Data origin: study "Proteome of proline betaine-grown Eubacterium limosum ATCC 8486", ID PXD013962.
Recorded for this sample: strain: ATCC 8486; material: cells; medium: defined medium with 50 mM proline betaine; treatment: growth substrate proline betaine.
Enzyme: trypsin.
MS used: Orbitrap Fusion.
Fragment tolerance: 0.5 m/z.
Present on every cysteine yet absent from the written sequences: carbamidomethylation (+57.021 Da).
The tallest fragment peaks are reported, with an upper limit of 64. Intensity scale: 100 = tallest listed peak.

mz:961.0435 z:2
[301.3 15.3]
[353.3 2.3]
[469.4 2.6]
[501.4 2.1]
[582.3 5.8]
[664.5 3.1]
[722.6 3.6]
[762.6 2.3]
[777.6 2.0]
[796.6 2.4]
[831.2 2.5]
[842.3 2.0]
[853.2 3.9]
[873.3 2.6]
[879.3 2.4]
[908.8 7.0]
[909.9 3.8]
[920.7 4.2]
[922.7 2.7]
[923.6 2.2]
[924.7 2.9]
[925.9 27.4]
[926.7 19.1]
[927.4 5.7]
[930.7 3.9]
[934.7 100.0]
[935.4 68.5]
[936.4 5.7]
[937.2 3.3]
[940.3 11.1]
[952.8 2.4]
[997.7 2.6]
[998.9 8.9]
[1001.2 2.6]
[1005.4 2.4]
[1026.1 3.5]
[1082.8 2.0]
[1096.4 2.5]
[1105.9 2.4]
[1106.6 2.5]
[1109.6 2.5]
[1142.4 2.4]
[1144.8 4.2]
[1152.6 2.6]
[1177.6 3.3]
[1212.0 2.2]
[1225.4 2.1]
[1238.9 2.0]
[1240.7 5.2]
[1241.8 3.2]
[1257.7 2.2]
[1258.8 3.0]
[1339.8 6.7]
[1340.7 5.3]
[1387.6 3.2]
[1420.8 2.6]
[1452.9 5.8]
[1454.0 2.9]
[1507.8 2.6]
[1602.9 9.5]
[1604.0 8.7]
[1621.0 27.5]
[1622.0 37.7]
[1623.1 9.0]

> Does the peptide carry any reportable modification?
No reportable modification.

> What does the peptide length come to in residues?
It contains 18 residues.

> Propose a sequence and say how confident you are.
KGLAVLVNEGYIYSIPGK
Match confidence: 0.99
Next best: nothing close

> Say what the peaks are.
ion	m/z
b15	1621.0
y3	301.3
b15-H2O	1602.9
b15-H2O iso1	1604.0
y12	1339.8
b6	582.3
y13	1452.9
y12 iso1	1340.7
b11	1144.8
y13 iso1	1454.0
b9	924.7
b14	1507.8
b13	1420.8
b5	469.4
y9	997.7
y10-NH3	1109.6
b4-NH3	353.3
b12	1257.7
y5	501.4

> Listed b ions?
b5, b6, b9, b11, b12, b13, b14 and b15.